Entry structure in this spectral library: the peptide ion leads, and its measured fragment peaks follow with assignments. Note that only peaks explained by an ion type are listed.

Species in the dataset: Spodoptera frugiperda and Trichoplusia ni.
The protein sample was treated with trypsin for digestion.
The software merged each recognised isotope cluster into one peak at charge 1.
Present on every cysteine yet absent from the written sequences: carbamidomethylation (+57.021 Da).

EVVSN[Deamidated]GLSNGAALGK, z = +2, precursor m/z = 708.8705
- 129.102 551 (y1-18)
- 147.113 584 (y1)
- 187.108 861 (y2-17)
- 201.123 7617 (a2)
- 204.135 2732 (y2)
- 211.107 845 (b2-18)
- 229.118 6841 (b2)
- 260.088 596 (int(SN[Deamidated]G))
- 310.175 525 (b3-18)
- 317.219 2485 (y3)
- 388.256 947 (y4)
- 516.319 826 (y6)
- 630.358 775 (y7)
- 717.388 5757 (y8)
- 887.498 4526 (y10)
- 1002.526 3726 (y11)
- 1089.553 10000 (y12)
- 1188.627 3813 (y13)
Assignment confidence: 0.99

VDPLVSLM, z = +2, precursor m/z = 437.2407
- 150.059 10000 (y1)
- 187.108 2241 (a2)
- 215.103 1509 (b2)
- 263.143 2024 (y2)
- 310.213 4377 (int(PLV))
- 312.157 700 (b3)
- 326.173 2335 (int(DPL))
- 425.242 2454 (b4)
- 524.307 1388 (b5)
- 611.346 607 (b6)
Assignment confidence: 0.99

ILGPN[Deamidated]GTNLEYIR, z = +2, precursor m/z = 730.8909
- 127.086 1227 (int(GP-28))
- 136.075 333 (imm(Y))
- 155.082 356 (int(GP))
- 175.119 1128 (y1)
- 199.181 2118 (a2)
- 213.087 291 (int(PN[Deamidated]))
- 227.175 941 (b2)
- 270.109 562 (int(GPN[Deamidated]))
- 451.267 1118 (y3)
- 580.307 1935 (y4)
- 608.804 1332 (y11-18^2)
- 693.398 971 (y5)
- 807.434 1007 (y6)
- 908.476 1790 (y7)
- 965.510 3789 (y8)
- 1080.530 9443 (y9)
- 1177.587 10000 (y10)
- 1217.577 399 (y11-17)
- 1234.613 9404 (y11)
Assignment confidence: 0.99

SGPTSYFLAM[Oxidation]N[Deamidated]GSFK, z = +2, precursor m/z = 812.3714
- 120.081 449 (imm(F))
- 127.086 521 (int(GP-28))
- 129.103 529 (y1-18)
- 130.086 379 (y1-17)
- 136.076 378 (imm(Y))
- 147.113 720 (y1)
- 155.082 417 (int(GP))
- 171.113 3494 (int(PT-28))
- 181.098 2085 (int(PT-18))
- 199.108 2273 (int(PT))
- 238.119 1981 (int(GPT-18))
- 242.113 560 (b3)
- 256.130 1077 (int(GPT))
- 268.129 1378 (int(PTS-18))
- 286.140 529 (int(PTS))
- 294.181 1096 (y2)
- 315.166 440 (a4)
- 325.149 2344 (b4-18)
- 343.162 1376 (b4)
- 381.212 1260 (y3)
- 398.171 450 (int(SYF))
- 412.184 1503 (b5-18)
- 421.209 371 (y4-17)
- 430.197 727 (b5)
- 438.235 6470 (y4)
- 553.263 8423 (y5)
- 575.246 1234 (b6-18)
- 636.302 3279 (y6-64)
- 700.296 3518 (y6)
- 722.322 477 (b7-18)
- 740.343 412 (y13^2)
- 771.337 7568 (y7)
- 820.420 4602 (y8-64)
- 884.420 6338 (y8)
- 967.496 6860 (y9-64)
- 1031.489 10000 (y9)
- 1194.552 6650 (y10)
- 1217.587 4053 (y11-64)
- 1281.586 6309 (y11)
- 1318.632 1238 (y12-64)
- 1382.629 1788 (y12)
Assignment confidence: 0.99